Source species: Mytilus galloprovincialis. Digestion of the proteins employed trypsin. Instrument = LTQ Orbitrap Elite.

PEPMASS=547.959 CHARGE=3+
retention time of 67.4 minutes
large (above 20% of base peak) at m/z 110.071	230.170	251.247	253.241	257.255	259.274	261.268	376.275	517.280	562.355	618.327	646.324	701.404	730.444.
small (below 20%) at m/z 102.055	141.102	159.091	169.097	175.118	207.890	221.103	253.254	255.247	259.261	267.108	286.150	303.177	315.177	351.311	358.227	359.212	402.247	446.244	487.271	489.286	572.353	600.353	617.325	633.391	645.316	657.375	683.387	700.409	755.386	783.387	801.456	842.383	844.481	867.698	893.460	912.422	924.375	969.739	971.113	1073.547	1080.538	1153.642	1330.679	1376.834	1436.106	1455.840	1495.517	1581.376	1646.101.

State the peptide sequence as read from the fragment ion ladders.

A precursor at m/z 547.959 with charge 3+ means a neutral mass of 1640.855 Da.

y ladder from the C-terminus, baseline water + proton = 19.018:
y1 376.275: +357.257 = K(+229.16)
y2 562.355: +186.080 = W
y3 633.391: +71.036 = A
y4 730.444: +97.053 = P
From the last y ion up to MH+: 911.42 = a stretch of undetermined residues

b ions in order from the N-terminus, measured from a proton (1.007):
b1 359.212: +358.205 = E with the terminal +229.16
b2 446.244: +87.032 = S
b3 517.280: +71.036 = A
b4 646.324: +129.044 = E
b5 783.387: +137.063 = H
b6 912.422: +129.035 = E

The assignment is (tmt)-ESAEHEPAWK(tmt), and calculation gives its mass as 1640.856 Da.

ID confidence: 99%
Fragment matches: 102.06 = imm E; 110.07 = imm H; 141.10 = int(PA-CO); 159.09 = imm W; 169.10 = int(PA); 230.17 = whole tag; 267.11 = int(EH); 359.21 = b1; 376.28 = y1; 446.24 = b2; 489.29 = a3; 517.28 = b3; 562.36 = y2; 618.33 = a4; 633.39 = y3; 646.32 = b4; 730.44 = y4; 755.39 = a5; 783.39 = b5; 912.42 = b6